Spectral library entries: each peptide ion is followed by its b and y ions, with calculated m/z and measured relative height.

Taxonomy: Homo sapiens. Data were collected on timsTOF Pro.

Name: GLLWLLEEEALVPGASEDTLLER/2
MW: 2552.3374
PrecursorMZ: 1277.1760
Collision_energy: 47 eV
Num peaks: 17
417.25 593 y3
530.33 525 y4
583.36 381 b5
696.44 711 b6
746.40 610 y6
825.49 356 b7
962.48 847 y8
1033.52 296 y9
1083.57 169 b9
1090.54 610 y10
1154.61 542 b10
1187.59 830 y11
1267.69 229 b11
1286.66 483 y12
1366.76 999 b12
1470.78 449 y14
1599.82 804 y15

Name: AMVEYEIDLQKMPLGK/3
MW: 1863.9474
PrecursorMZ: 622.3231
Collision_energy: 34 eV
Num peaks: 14
317.22 432 y3
401.24 396 y7 2+
414.27 810 y4
431.20 855 b4
457.78 855 y8 2+
545.31 711 y5
636.36 999 y11 2+
673.41 684 y6
717.89 936 y12 2+
801.47 765 y7
914.55 423 y8
1029.58 171 y9
1142.66 684 y10
1271.70 297 y11

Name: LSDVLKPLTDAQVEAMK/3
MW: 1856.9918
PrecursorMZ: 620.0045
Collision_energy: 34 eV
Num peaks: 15
316.15 361 b3
349.19 609 y3
415.22 323 b4
478.23 866 y4
577.30 666 y5
665.86 999 y12 2+
705.36 580 y6
755.41 657 b14 2+
771.93 790 y14 2+
776.40 657 y7
872.96 828 y16 2+
891.42 970 y8
992.47 771 y9
1105.56 657 y10
1202.61 504 y11

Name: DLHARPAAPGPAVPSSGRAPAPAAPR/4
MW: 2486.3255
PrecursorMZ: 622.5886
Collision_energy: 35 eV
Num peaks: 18
345.69 999 b6 2+
366.18 720 b3
381.21 502 b7 2+
416.72 412 b8 2+
493.76 739 b10 2+
525.79 623 y11 2+
569.31 272 y12 2+
593.32 605 b5
617.84 787 y13 2+
679.39 67 y7
702.89 715 y15 2+
750.43 242 y8
751.42 418 y16 2+
761.41 297 b7
779.93 527 y17 2+
828.45 478 y18 2+
832.44 242 b8
986.52 726 b10

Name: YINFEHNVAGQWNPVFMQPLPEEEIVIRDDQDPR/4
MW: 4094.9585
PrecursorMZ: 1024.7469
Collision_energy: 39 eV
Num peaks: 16
272.17 309 y2
515.26 389 y4
787.36 896 b13 2+
835.89 738 b14 2+
885.42 587 b15 2+
960.99 420 y16 2+
1017.48 721 b8
1024.48 817 b17 2+
1025.02 484 y17 2+
1088.51 500 b18 2+
1088.52 563 b9
1090.54 801 y18 2+
1164.07 642 y19 2+
1193.58 999 b20 2+
1262.13 658 y21 2+
1306.62 729 b22 2+

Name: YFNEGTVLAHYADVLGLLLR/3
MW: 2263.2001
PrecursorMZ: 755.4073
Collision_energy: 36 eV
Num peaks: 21
311.14 531 b2
425.18 170 b3
554.22 503 b4
571.39 794 y5
635.37 545 y11 2+
670.89 822 y12 2+
684.48 156 y6
727.43 914 y13 2+
776.96 319 y14 2+
783.55 418 y7
790.87 737 b14 2+
827.49 701 y15 2+
856.00 999 y16 2+
898.57 241 y8
920.52 617 y17 2+
969.61 800 y9
977.54 531 y18 2+
1051.08 737 y19 2+
1132.67 496 y10
1269.73 298 y11
1453.85 439 y13

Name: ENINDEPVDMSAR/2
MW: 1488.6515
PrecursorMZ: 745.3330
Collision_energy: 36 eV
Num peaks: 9
471.22 533 b4
579.26 999 y5
586.25 516 b5
678.32 108 y6
775.38 766 y7
904.42 749 y8
1019.45 425 y9
1133.49 641 y10
1246.57 333 y11

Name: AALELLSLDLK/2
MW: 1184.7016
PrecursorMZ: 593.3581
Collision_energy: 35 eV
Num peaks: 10
260.20 707 y2
375.22 999 y3
385.21 503 b4
488.31 435 y4
498.29 61 b5
575.34 816 y5
688.42 659 y6
801.51 578 y7
930.55 347 y8
1043.63 591 y9

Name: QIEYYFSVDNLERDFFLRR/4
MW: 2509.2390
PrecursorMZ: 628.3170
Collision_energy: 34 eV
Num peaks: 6
369.72 999 y5 2+
444.30 500 y3
683.37 468 y10 2+
790.42 714 y12 2+
833.94 714 y13 2+
907.47 579 y14 2+

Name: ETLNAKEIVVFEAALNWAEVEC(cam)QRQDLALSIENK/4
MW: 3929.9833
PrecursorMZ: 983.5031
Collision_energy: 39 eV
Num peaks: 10
329.18 280 b6 2+
529.26 347 b5
852.42 310 y14 2+
899.48 767 b8
901.96 999 y15 2+
966.48 232 y16 2+
1000.53 310 b18 2+
1002.00 586 y17 2+
1097.62 203 b10
1373.73 243 b12

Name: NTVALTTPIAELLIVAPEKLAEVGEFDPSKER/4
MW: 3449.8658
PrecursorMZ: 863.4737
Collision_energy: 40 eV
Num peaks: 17
315.17 503 b3
386.20 838 b4
439.72 751 y7 2+
499.29 543 b5
582.29 563 y10 2+
616.34 577 y5
878.44 670 y7
915.97 315 y16 2+
951.48 999 y17 2+
982.56 583 b10
1001.02 537 y18 2+
1057.56 463 y19 2+
1064.50 188 y9
1114.10 986 y20 2+
1163.57 375 y10
1235.17 362 y22 2+
1270.68 456 y23 2+

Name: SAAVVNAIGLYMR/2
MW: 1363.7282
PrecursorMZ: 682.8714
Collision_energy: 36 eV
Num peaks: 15
230.11 335 b3
329.18 389 b4
428.25 267 b5
469.22 271 y3
542.29 371 b6
582.31 335 y4
613.33 298 b7
639.33 700 y5
726.41 312 b8
752.41 999 y6
823.45 574 y7
937.49 434 y8
1036.56 741 y9
1135.63 371 y10
1206.67 199 y11

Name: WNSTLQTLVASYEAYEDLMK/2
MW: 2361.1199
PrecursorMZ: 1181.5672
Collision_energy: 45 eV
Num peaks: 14
489.21 766 b4
506.26 349 y4
602.29 320 b5
635.31 786 y5
798.37 718 y6
831.40 640 b7
869.41 87 y7
944.48 776 b8
998.45 892 y8
1043.55 989 b9
1114.59 659 b10
1161.51 407 y9
1248.55 621 y10
1319.58 999 y11